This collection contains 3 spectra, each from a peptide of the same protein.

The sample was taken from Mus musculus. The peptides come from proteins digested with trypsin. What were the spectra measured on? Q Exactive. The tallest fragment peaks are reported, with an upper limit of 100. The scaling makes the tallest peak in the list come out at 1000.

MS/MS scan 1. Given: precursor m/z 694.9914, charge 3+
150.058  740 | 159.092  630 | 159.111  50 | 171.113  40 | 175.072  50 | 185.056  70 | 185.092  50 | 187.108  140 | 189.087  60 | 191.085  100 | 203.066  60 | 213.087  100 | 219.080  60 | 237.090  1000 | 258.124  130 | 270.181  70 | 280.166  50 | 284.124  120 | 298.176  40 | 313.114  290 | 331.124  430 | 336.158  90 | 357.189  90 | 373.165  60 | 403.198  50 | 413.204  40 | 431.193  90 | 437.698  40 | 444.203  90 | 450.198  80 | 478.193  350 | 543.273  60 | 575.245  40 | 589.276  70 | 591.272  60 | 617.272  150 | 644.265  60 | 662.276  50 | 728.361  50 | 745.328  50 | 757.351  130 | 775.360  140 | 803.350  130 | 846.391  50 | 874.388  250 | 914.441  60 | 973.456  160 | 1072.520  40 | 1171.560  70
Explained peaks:
m/z 150.058: y(1)
m/z 159.092: imm. W
m/z 159.111: int VS-CO
m/z 171.113: int AV
m/z 175.072: a(2)
m/z 185.056: b(2)-H2O
m/z 185.092: int PS
m/z 187.108: int VS
m/z 203.066: b(2)
m/z 213.087: int PD
m/z 219.080: y(2)-H2O
m/z 237.090: y(2)
m/z 258.124: int WA
m/z 270.181: int AVV
m/z 280.166: int PSI-H2O
m/z 284.124: int PDA
m/z 298.176: int PSI
m/z 313.114: b(3)-H2O
m/z 331.124: b(3)
m/z 336.158: y(3)
m/z 357.189: int WAV
m/z 373.165: int WW
m/z 413.204: int SIPD
m/z 431.193: int PDAF
m/z 444.203: int WWA
m/z 450.198: a(4)
m/z 478.193: b(4)
m/z 543.273: int WWAV
m/z 575.245: b(5)
m/z 591.272: int AFWW
m/z 617.272: int PDAFW
m/z 644.265: b(6)-H2O
m/z 662.276: b(6)
m/z 757.351: b(7)-H2O
m/z 775.360: b(7)
m/z 803.350: int PDAFWW
Interpretation: DSQFPSIPDAFWWAVVSM, probability 0.99

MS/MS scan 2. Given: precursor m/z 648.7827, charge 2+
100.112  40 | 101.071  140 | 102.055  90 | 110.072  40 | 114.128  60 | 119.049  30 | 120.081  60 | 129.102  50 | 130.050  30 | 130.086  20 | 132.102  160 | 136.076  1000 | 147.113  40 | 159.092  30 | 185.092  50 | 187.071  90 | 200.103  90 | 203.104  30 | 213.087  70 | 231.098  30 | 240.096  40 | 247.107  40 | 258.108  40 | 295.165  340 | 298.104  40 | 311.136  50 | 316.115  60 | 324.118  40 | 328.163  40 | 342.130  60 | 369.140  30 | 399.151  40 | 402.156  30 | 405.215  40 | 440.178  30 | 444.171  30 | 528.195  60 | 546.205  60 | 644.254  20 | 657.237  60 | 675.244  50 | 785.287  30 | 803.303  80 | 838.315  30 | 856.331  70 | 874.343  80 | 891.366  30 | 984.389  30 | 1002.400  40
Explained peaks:
m/z 101.071: imm. Q
m/z 102.055: a(1)
m/z 132.102: y(1)
m/z 136.076: imm. Y
m/z 187.071: int EG
m/z 200.103: int QA
m/z 203.104: a(2)
m/z 213.087: b(2)-H2O
m/z 231.098: b(2)
m/z 240.096: int EQ-H2O
m/z 258.108: int EQ
m/z 295.165: y(2)
m/z 298.104: int EGE-H2O
m/z 316.115: int EGE
m/z 328.163: int QAQ
m/z 342.130: b(3)-H2O
m/z 399.151: b(4)-H2O
m/z 405.215: y(3)-H2O
m/z 444.171: int GEEQ
m/z 528.195: b(5)-H2O
m/z 546.205: b(5)
m/z 657.237: b(6)-H2O
m/z 675.244: b(6)
m/z 785.287: b(7)-H2O
m/z 803.303: b(7)
m/z 856.331: b(8)-H2O
m/z 874.343: b(8)
m/z 984.389: b(9)-H2O
m/z 1002.400: b(9)
Interpretation: ETEGEEQAQYL, probability 0.99

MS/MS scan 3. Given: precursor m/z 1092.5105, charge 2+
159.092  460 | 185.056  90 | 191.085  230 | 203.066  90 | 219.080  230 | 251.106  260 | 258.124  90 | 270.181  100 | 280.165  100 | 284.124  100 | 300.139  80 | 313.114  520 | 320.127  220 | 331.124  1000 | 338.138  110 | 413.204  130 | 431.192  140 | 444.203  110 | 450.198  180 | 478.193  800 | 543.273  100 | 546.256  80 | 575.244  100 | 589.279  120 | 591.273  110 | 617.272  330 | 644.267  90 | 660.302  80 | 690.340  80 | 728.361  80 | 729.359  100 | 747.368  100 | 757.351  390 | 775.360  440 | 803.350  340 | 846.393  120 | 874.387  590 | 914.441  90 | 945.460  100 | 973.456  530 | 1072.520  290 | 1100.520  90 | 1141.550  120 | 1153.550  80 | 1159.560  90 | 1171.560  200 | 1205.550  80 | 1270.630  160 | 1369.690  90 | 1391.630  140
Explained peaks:
m/z 159.092: imm. W
m/z 185.056: b(2)-H2O
m/z 191.085: int SM-CO
m/z 203.066: b(2)
m/z 219.080: int SM
m/z 251.106: y(2)
m/z 258.124: int WA
m/z 270.181: int AVV
m/z 284.124: int PDA
m/z 313.114: b(3)-H2O
m/z 320.127: y(3)-H2O
m/z 331.124: b(3)
m/z 338.138: y(3)
m/z 413.204: int SIPD
m/z 431.192: int PDAF
m/z 444.203: int WWA
m/z 450.198: a(4)
m/z 478.193: b(4)
m/z 543.273: int WWAV
m/z 575.244: b(5)
m/z 591.273: int AFWW
m/z 617.272: int PDAFW
m/z 644.267: b(6)-H2O
m/z 747.368: a(7)
m/z 757.351: b(7)-H2O
m/z 775.360: b(7)
m/z 803.350: int PDAFWW
m/z 1205.550: b(11)
m/z 1391.630: b(12)
Interpretation: DSQFPSIPDAFWWAVVSMT, probability 0.99

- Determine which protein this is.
  Potassium voltage-gated channel subfamily A member 2 (Kcna2, P63141).

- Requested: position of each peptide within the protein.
  DSQFPSIPDAFWWAVVSM (355-372), DSQFPSIPDAFWWAVVSMT (355-373), ETEGEEQAQYL (420-430).

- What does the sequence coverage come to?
  Of 499 residues, they cover 30 (6%).